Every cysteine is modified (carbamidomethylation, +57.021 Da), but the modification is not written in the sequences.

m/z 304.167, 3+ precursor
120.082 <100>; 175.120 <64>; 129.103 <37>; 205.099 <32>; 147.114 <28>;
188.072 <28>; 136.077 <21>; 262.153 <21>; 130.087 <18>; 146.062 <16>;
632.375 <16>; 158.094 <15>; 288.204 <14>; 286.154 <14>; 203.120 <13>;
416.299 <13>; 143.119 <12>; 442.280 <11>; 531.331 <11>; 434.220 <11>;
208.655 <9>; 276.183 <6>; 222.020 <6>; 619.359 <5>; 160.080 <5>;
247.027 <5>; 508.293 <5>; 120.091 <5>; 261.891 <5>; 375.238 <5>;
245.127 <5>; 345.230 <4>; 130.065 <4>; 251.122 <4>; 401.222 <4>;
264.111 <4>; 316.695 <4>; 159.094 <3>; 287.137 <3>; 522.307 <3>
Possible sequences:
1. FMTDLKR (probable, 95%)
Elemental formula: C40H67N11O11S; Species: Arabidopsis thaliana
Peak identities:
imm F 120.082
y1-NH3 158.094
y1 175.120
y3++ 208.655
a2 251.122
y5++ 316.695
y3 416.299
y4 531.331
y5 632.375

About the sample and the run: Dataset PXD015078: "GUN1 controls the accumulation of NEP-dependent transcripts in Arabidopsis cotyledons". The sample was taken from Arabidopsis thaliana. Recorded for this sample: strain: Col-0; genotype: wild type; material: seedlings (cotyledons); treatment: lincomycin; time: 6 days after sowing; extract: soluble protein fraction. The digest was prepared with trypsin. MS used: Q Exactive.